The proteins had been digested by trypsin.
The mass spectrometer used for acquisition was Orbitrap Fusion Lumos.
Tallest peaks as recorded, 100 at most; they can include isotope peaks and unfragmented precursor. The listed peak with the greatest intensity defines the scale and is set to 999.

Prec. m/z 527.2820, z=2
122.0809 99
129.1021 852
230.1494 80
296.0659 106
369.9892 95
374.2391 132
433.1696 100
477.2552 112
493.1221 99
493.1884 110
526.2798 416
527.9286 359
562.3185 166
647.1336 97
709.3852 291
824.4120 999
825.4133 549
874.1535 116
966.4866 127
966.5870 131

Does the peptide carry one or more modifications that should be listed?
No modification to report.

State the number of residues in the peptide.
9 amino acid residues.

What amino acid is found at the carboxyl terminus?
Lysine, written K.

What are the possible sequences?
TKDFTSVQK, almost certain, 99%

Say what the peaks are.
374.24 y3, 562.32 y5, 709.39 y6, 824.41 y7, 230.15 b2, 129.10 y1-H2O, 825.41 y7 M+1

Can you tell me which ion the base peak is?
m/z 824.4120 is assigned as y7, that is, the last 7 residues (DFTSVQK), charge 1+.